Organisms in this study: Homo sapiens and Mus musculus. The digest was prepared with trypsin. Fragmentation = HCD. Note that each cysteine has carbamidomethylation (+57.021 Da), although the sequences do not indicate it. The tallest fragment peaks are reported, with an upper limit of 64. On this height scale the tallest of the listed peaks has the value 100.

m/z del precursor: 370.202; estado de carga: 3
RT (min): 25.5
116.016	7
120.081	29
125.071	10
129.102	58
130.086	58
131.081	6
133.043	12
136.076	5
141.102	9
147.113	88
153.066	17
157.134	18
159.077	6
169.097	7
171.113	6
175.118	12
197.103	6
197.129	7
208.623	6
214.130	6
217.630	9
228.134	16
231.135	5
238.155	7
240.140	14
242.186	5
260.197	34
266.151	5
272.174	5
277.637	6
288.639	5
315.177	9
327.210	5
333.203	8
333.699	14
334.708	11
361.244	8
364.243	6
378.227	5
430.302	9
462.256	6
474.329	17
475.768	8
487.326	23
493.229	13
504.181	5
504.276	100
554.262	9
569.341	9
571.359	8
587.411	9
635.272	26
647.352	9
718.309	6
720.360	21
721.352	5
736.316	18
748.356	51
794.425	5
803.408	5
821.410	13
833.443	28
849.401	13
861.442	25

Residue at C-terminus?
Lysine (K).

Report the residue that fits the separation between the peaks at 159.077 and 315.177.
The gap amounts to 156.100; the matching residue is arginine (R) at residue mass 156.101.

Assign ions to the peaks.
120.081: F immonium
129.102: y1-H2O
130.086: y1-NH3
131.081: a2
133.043: C(cam) immonium
147.113: y1
159.077: b2
171.113: internal GL
214.130: internal GR
228.134: internal GGL
242.186: y2-H2O
260.197: y2
315.177: b3
430.302: y4
475.768: y8++
487.326: y5
504.276: y9++
647.352: y6
718.309: b7-H2O
736.316: b7
794.425: y7
821.410: a8
849.401: b8

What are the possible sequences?
- TGRFCGGLIK 99%

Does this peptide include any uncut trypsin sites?
Cleavage was missed after R3, for a total of 1.

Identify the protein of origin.
Electrogenic sodium bicarbonate cotransporter 1 (SLC4A4, Q9Y6R1, Homo sapiens), residues 439 to 448 (not unique: other genes encoding it, 1).

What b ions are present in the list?
b2, b3, b7 and b8.